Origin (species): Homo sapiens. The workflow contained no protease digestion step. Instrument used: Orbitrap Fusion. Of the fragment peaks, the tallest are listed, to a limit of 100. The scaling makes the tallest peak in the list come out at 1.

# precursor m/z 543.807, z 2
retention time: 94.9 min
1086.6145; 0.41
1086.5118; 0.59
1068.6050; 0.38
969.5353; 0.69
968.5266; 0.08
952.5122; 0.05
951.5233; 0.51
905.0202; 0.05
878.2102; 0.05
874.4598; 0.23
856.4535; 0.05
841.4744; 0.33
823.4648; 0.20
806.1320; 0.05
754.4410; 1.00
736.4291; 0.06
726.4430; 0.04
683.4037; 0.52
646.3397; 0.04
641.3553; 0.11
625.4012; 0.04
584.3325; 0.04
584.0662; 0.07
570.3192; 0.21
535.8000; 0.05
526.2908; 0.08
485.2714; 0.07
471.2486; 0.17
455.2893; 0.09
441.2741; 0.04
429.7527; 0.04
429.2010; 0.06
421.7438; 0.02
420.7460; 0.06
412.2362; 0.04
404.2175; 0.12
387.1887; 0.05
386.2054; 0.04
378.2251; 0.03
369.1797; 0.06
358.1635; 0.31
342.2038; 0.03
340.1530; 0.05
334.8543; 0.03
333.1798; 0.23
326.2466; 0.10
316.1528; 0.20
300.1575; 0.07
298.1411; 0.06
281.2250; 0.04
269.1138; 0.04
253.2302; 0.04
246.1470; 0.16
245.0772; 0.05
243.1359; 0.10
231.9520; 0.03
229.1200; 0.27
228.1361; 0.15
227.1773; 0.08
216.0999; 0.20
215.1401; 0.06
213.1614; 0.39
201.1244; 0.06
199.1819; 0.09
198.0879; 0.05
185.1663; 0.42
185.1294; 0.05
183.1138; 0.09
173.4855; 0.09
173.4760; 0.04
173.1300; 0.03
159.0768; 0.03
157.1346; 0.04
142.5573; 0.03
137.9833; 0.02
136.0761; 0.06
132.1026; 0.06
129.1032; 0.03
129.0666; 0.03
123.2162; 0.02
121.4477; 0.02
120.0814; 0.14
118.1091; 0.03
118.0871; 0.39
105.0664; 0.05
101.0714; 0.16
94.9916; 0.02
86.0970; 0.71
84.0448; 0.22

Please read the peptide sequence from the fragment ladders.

The precursor ion (m/z 543.807, charge 2+) has a neutral mass of 1085.599 Da.

y series read C-terminus first; origin at water plus a proton (19.018):
y1 118.0871: +99.0693 = V
y2 246.1470: +128.0599 = Q
y3 333.1798: +87.0328 = S
y4 404.2175: +71.0377 = A
y ion 874.4598: +470.2423 = a gap, left open
From: last y ion; to: whole peptide (MH+); difference: 212.15 = a gap consistent with L/I + V

The b series is read from the N-terminus and starts from a proton (1.007):
b2 213.1614: +212.1541 = a gap consistent with L/I + V
b3 326.2466: +113.0852 = L/I
b4 455.2893: +129.0427 = E
b5 570.3192: +115.0299 = D
b6 683.4037: +113.0845 = L/I
b7 754.4410: +71.0373 = A
b8 841.4744: +87.0334 = S
b9 969.5353: +128.0609 = Q
From the final b ion to the full peptide (MH+, water subtracted): 99.06 = V

Partial sequence: [gap 212.1541]LEDLASQV. Read L as L or I.

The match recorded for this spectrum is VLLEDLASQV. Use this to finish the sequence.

Gap 212.1541 -> VL (212.152)
Peptide mass: 1085.597 Da (calculated).

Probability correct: 99%
Assigned peaks: 754.4410 (b7), 86.0970 (imm. L/I), 969.5353 (b9), 683.4037 (b6), 951.5233 (b9-H2O), 185.1663 (a2), 1086.6145 (precursor), 213.1614 (b2), 118.0871 (y1), 841.4744 (b8), 358.1635 (int. LED), 229.1200 (y2-NH3), 333.1798 (y3), 874.4598 (y8), 84.0448 (imm. E-H2O), 570.3192 (b5), 823.4648 (b8-H2O), 216.0999 (int. SQ), 316.1528 (y3-NH3), 471.2486 (int. LLED), 101.0714 (imm. Q), 246.1470 (y2), 228.1361 (y2-H2O), 404.2175 (y4), 243.1359 (int. LE), 326.2466 (b3), 199.1819 (int. LL-CO), 455.2893 (b4), 227.1773 (int. LL), 300.1575 (int. DLA), 429.2010 (int. EDLA), 736.4291 (b7-H2O), 215.1401 (int. LE-CO), 952.5122 (b9-NH3), 856.4535 (y8-H2O), 387.1887 (y4-NH3), 245.0772 (int. ED), 185.1294 (int. LA), 340.1530 (int. LED-H2O), 198.0879 (int. SQ-H2O), 386.2054 (y4-H2O), 726.4430 (a7), 157.1346 (int. LA-CO), 159.0768 (int. AS)